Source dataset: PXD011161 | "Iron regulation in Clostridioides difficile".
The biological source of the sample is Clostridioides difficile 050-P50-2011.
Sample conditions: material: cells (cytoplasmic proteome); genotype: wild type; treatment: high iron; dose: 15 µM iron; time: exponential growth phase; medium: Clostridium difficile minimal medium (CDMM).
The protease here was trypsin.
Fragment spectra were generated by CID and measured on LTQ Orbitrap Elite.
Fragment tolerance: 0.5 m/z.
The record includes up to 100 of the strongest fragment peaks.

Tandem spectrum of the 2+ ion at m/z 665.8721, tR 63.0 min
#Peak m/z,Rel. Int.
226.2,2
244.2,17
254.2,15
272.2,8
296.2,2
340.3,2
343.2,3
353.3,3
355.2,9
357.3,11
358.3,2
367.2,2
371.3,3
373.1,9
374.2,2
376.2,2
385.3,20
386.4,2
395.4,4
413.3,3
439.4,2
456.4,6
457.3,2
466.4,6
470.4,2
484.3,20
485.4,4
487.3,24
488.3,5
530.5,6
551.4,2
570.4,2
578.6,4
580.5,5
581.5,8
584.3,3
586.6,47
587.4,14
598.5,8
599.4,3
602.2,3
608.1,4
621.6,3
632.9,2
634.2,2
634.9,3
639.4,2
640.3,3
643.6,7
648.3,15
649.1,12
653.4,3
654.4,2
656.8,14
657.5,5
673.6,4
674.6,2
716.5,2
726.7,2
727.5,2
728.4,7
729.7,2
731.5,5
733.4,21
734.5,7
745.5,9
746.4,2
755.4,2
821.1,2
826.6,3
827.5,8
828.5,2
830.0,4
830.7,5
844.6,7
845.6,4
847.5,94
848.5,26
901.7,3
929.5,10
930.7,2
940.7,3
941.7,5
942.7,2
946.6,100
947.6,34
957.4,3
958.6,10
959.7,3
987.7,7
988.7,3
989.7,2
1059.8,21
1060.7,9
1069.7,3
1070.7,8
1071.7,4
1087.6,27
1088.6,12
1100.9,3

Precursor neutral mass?
1329.730 Da, where the mass equals 2 times (m/z − 1.00728).

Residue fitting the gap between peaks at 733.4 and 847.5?
A residue mass of 114.0, that of asparagine (N), matches the observed gap of 114.1.

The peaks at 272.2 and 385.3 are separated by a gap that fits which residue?
The spacing of 113.1 matches leucine or isoleucine (L/I), whose residue mass is 113.1.

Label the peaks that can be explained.
487.3 = y4+, 733.4 = y6+, 847.5 = y7+, 946.6 = y8+, 1059.8 = y9+, 272.2 = b3+, 385.3 = b4+, 484.3 = b5+, 598.5 = b6+, 745.5 = b7+, 844.6 = b8+, 958.6 = b9+, 1087.6 = b10+, 355.2 = y3-H2O+, 929.5 = y8-NH3+, 254.2 = b3-H2O+, 466.4 = b5-H2O+, 580.5 = b6-H2O+, 581.5 = b6-NH3+, 728.4 = b7-NH3+, 826.6 = b8-H2O+, 827.5 = b8-NH3+, 1069.7 = b10-H2O+, 357.3 = a4+, 456.4 = a5+, 244.2 = y2+ or a3+, 586.6 = y10++ or y5+, 656.8 = parent-H2O++, 386.4 = b4+ iso1, 485.4 = b5+ iso1, 488.3 = y4+ iso1, 599.4 = b6+ iso1, 734.5 = y6+ iso1, 746.4 = b7+ iso1, 828.5 = b8-NH3+ iso1, 845.6 = b8+ iso1, 848.5 = y7+ iso1, 930.7 = y8-NH3+ iso1, 947.6 = y8+ iso1, 959.7 = b9+ iso1, 1060.7 = y9+ iso1, 1088.6 = b10+ iso1

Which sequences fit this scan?
ASLIVNFVNEPK
Est. probability: 0.99

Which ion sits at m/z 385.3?
It is b4+ at m/z 385.3: the first 4 residues (ASLI), charge 1+.

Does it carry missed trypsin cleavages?
None.

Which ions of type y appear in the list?
y4, y6, y7, y8 and y9.